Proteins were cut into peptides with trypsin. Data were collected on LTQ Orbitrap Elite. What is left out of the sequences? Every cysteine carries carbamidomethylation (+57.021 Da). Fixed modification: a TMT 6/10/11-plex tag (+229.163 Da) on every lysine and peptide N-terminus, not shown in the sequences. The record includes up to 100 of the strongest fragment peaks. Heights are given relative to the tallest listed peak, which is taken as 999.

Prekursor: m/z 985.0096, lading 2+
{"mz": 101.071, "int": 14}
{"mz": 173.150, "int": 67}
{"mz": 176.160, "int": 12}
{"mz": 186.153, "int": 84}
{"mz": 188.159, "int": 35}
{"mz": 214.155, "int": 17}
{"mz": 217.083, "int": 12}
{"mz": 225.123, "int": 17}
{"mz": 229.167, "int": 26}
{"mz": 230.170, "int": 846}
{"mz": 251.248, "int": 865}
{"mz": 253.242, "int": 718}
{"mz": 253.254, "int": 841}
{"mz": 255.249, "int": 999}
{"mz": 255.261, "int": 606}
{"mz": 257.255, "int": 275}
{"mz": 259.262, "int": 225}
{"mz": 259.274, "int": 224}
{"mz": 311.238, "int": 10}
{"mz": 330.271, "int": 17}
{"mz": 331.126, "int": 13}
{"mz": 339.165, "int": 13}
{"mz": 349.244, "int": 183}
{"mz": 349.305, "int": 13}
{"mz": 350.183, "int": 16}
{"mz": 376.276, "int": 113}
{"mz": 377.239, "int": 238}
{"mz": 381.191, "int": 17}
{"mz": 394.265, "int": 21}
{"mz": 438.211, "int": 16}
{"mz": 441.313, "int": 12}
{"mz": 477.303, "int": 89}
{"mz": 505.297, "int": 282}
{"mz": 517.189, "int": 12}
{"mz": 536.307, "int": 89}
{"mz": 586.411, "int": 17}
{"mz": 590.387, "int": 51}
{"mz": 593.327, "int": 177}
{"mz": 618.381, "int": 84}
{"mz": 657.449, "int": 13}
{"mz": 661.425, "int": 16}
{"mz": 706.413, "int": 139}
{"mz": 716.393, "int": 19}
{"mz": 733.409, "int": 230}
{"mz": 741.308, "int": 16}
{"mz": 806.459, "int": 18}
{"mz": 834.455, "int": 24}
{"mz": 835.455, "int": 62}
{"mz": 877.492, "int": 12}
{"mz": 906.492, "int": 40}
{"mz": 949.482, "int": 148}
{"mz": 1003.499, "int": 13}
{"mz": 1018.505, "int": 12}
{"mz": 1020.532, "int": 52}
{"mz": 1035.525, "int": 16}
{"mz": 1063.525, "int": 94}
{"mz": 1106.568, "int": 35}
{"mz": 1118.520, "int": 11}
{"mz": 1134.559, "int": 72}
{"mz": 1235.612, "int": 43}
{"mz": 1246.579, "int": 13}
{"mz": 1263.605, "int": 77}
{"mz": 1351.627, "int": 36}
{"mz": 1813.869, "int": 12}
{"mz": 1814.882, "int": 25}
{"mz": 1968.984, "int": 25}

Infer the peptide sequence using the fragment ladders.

With a charge of 2+, the precursor at m/z 985.0096 amounts to 1968.005 Da as a neutral molecule.

Reading the y ions from the C-terminus, with water plus a proton (19.018) as the start:
y1 376.276: +357.258 = K(+229.16)
y2 536.307: +160.031 = C(+57.02)
y3 593.327: +57.020 = G
y4 706.413: +113.086 = L/I
y5 835.455: +129.042 = E
y6 906.492: +71.037 = A
y7 1020.532: +114.040 = N
y? 1351.627: +331.095 = a gap, left open
Delta (MH+ - last y): 617.38 = a gap, left open

b series from the N-terminal end, starting value H+ (1.007):
b1 377.239: +376.232 = F with the terminal +229.16
b2 505.297: +128.058 = Q
b3 618.381: +113.084 = L/I
b4 733.409: +115.028 = D
b5 834.455: +101.046 = T
b6 949.482: +115.027 = D
b7 1063.525: +114.043 = N
b8 1134.559: +71.034 = A
b9 1263.605: +129.046 = E

The match is the peptide FQLDTDNAELGCK. Its calculated mass is 1968.003 Da. These steps cannot tell L from I.

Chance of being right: 99%
Fragment annotation: 101.07 imm(Q), 230.17 whole tag, 331.13 int. TDN, 349.24 a1+, 376.28 y1+, 377.24 b1+, 477.30 a2+, 505.30 b2+, 536.31 y2+, 590.39 a3+, 593.33 y3+, 618.38 b3+, 706.41 y4+, 733.41 b4+, 806.46 a5+, 834.46 b5+, 835.46 y5+, 906.49 y6+, 949.48 b6+, 1003.50 y7-NH3+, 1020.53 y7+, 1035.53 a7+, 1063.53 b7+, 1106.57 a8+, 1134.56 b8+, 1235.61 a9+, 1246.58 b9-NH3+, 1263.61 b9+, 1351.63 y10+